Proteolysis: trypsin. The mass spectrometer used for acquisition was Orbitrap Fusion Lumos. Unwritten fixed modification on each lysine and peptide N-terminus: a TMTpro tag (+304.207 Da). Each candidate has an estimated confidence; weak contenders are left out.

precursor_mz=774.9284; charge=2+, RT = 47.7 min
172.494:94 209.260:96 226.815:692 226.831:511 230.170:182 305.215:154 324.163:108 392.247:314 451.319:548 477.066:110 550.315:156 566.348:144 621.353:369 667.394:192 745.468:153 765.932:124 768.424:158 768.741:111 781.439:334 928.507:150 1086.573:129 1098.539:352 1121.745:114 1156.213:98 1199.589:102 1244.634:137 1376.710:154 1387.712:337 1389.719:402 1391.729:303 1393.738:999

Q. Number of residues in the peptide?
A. 9 residues.

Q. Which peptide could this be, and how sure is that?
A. SASAFNTDK
Confidence in the match: 0.99

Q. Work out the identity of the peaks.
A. 305.215: tag ion; 392.247: b(1); 451.319: y(1); 550.315: b(3); 566.348: y(2); 621.353: b(4); 667.394: y(3); 765.932: p-H2O++; 768.424: b(5); 781.439: y(4); 928.507: y(5); 1086.573: y(7); 1098.539: b(8)

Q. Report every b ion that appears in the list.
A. b1, b3, b4, b5 and b8.